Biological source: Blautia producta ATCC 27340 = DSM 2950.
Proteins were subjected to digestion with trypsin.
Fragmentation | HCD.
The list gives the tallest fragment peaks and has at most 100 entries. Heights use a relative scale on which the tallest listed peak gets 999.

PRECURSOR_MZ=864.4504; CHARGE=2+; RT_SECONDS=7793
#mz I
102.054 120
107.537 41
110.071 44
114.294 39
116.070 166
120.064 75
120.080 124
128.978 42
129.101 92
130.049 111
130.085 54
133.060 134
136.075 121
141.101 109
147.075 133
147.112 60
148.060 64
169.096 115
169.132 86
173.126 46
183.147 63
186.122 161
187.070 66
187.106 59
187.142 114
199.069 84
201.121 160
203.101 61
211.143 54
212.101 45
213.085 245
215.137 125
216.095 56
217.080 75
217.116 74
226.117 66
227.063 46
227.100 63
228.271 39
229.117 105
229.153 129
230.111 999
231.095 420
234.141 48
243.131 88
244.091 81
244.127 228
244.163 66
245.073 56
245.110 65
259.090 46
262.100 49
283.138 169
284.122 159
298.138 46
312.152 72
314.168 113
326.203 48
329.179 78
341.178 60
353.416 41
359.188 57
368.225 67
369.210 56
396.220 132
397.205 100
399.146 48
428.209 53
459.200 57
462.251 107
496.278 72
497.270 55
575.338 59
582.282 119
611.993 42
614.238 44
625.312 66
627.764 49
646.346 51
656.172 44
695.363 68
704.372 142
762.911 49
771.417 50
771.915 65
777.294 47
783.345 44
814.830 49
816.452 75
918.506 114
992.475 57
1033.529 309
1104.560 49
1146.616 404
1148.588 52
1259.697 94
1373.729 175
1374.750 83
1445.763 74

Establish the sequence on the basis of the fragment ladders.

Precursor (2+) at m/z 864.4504: neutral mass 1726.886 Da.

y ladder, starting at 19.018 for water plus a proton, read from the C-terminus:
y1 147.112: +128.094 = K
y2 234.141: +87.029 = S
y4 462.251: +228.110 = a mass that would fit D + L/I, or E + V, or M + P
y5 575.338: +113.087 = L/I
y6 704.372: +129.034 = E
y8 918.506: +214.134 = a mass that would fit L/I + T
y9 1033.529: +115.023 = D
y10 1146.616: +113.087 = L/I
y11 1259.697: +113.081 = L/I
y12 1373.729: +114.032 = N
From the last y ion up to MH+: 354.16 = a gap that this step does not resolve

b series (read from the N-terminus; start 1.007, a proton):
b ion 187.070: +186.063 = a mass that would fit W, or A + D, or E + G
b ion 284.122: +97.052 = P
b ion 582.282: +298.160 = a gap that this step does not resolve
b ion 695.363: +113.081 = L/I

Across the two ladders, b 284.122 to the complement of y 1373.729: 71.05 = A

Partial sequence: [gap 186.063]PANLLD[gap 214.134]EL[gap 228.110]SK. Each L may be isoleucine.

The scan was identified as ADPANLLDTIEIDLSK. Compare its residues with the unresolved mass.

186.063 Da is AD, whose residues add up to 186.064.
214.134 Da is TI, whose residues add up to 214.132.
228.110 Da is DL, whose residues add up to 228.111.
Calculated mass 1726.899 Da; observed 1726.886 Da.

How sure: 90%
Fragment annotation: immonium E 102.054; y1-H2O 129.101; y1-NH3 130.085; y1 147.112; b2 187.070; y2-NH3 217.116; y2 234.141; int PAN 283.138; b3 284.122; int PANL 396.220; y4 462.251; y5 575.338; b6 582.282; b7 695.363; y6 704.372; y14-NH3^2 762.911; y14^2 771.417; y14^2 13C 771.915; y8 918.506; y9 1033.529; y10 1146.616; y11 1259.697; y12 1373.729